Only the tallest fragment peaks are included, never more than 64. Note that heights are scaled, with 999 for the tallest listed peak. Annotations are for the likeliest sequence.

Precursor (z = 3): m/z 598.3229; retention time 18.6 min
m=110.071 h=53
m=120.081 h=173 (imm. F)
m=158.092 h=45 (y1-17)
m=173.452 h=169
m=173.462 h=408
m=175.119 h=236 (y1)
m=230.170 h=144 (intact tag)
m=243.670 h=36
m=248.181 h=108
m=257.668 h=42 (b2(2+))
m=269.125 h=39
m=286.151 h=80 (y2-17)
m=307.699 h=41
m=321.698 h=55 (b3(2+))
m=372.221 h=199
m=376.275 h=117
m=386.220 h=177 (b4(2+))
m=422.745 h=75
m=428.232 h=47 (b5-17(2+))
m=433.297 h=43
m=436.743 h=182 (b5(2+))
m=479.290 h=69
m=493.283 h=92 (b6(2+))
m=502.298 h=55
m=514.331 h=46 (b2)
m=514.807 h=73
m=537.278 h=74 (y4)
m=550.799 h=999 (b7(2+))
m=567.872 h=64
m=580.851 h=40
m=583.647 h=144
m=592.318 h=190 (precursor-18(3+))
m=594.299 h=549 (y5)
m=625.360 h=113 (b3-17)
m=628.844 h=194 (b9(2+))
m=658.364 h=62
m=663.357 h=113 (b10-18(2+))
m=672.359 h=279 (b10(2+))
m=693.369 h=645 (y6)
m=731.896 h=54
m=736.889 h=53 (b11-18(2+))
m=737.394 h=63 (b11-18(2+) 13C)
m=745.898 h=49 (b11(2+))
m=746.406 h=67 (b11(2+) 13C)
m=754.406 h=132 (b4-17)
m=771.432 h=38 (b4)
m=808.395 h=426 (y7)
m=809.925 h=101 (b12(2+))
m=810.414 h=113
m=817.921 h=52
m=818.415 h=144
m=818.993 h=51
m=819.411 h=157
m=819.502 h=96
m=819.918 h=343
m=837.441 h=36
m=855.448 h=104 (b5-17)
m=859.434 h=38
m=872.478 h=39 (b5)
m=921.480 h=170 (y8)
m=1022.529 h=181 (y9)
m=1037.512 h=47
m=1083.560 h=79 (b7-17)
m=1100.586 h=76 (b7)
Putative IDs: {"[+229.1629]-RQQETLDVGSFQR": "confident"}
PTMs: a TMT 6/10/11-plex tag on the N-terminus | Elemental formula: C73[13C]4H126N23[15N]O25 | Monoisotopic mass: 1791.9430 Da | Precursor mass error: +2.1 ppm | Explained intensity: 67% | Bonds covered: 11 of 12 | Protein match: Ciliary microtubule inner protein 2A (CIMIP2A, Q6J272) | Species: Homo sapiens

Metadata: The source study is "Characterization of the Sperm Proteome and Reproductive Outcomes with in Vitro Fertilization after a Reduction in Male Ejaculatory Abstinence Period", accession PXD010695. The biological source of the sample is Homo sapiens. Sample conditions: material: sperm from semen; clinical group: normal. Enzyme used for proteolysis: trypsin. Recorded with HCD fragmentation (instrument: Orbitrap Fusion).